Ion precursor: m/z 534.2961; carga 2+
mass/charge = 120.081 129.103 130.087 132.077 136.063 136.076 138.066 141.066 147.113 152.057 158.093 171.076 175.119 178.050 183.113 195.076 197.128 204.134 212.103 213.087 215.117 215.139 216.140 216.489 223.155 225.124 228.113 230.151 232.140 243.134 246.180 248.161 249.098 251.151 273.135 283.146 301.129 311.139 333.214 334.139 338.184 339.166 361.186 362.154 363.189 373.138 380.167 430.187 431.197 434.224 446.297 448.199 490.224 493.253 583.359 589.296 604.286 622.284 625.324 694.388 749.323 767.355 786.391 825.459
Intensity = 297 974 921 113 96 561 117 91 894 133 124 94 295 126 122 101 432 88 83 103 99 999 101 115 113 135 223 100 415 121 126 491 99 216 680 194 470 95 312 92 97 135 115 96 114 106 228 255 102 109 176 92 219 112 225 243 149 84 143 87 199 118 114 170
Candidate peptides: {"ELNQHLSVK": 0.99}
Molecular formula: C46H78N14O15; Monoisotopic mass: 1066.5771 Da; Precursor mass error: +0.5 ppm; Protein match: site-specific DNA-methyltransferase (adenine-specific) (PMI2479, B4EWU6); Species: Proteus mirabilis; Residues whose order the peaks leave open: E1-L2, N3-Q4
Fragment annotation: 129.103 = y1-H2O, 130.087 = y1-NH3, 147.113 = y1, 215.139 = a2, 225.124 = b2-H2O, 243.134 = b2, 246.180 = y2, 333.214 = y3, 338.184 = int(HLS), 339.166 = b3-H2O, 380.167 = int(NQH), 446.297 = y4, 493.253 = int(LNQH), 583.359 = y5, 604.286 = b5-H2O, 694.388 = y6-NH3, 825.459 = y7
Probably co-isolated: HYFADADTK, charge 2, m/z 534.24; its peaks: 248.161 = y2, 301.129 = b2, 363.189 = y3, 434.224 = y4, 448.199 = b3, 767.355 = y7

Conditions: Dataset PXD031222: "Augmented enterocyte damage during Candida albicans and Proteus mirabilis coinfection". Species in the dataset: Candida albicans and Proteus mirabilis HI4320. The sample: strain: HI4320; medium: KBM cell culture medium; treatment: none (unconditioned medium); time: 5 h. Digestion protease: trypsin. Run on Q Exactive HF.